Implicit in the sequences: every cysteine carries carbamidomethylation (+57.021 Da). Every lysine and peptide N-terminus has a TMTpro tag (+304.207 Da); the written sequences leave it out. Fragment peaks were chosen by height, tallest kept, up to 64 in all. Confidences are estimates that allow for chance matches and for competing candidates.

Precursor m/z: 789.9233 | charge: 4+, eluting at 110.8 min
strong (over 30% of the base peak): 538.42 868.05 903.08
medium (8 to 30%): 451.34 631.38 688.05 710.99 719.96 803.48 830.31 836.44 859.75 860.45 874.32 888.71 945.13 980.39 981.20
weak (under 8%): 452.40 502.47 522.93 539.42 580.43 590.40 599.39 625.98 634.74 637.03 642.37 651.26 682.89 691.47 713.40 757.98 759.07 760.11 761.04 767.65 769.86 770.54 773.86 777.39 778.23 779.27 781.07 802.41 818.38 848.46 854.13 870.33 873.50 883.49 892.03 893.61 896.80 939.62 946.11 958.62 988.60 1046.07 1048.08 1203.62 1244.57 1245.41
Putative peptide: EPTTESLQALCALGLAMQDATLSK
Posterior probability: 0.90
Mods: only the fixed ones
Formula: C123[13C]14H232N30[15N]4O45S2
Mass error: -2.0 ppm
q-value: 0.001
From protein: Superkiller complex protein 3 (SKIC3, Q6PGP7)
Protein positions: 1119-1142
Protein's organism: Homo sapiens
Precursor neutral mass: 3155.664 Da
Peak assignments: y2 538.42; y1 451.34; b14(2+) 888.71; b15(2+) 945.13; b13(2+) 859.75; b10(2+) 688.05; y11(2+) 719.96; b9(2+) 631.38; b16(2+) 980.39; y2 iso1 539.42; y1 iso1 452.40; y14(2+) 892.03; y17(2+) 1048.08

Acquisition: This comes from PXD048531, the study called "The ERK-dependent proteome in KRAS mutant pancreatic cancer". The sample material stems from Homo sapiens. Experimental condition: material: cultured cells; health: pancreatic ductal adenocarcinoma (KRAS mutant); extract: total peptides (global proteome); multiplexed conditions: SCH772984 1 uM vs vehicle (DMSO), 1 h and 24 h; fraction: 16. Cleaved with trypsin. Instrument: Orbitrap Fusion Lumos; fragmentation: CID. The fragment scans are low resolution (about ±0.5 m/z).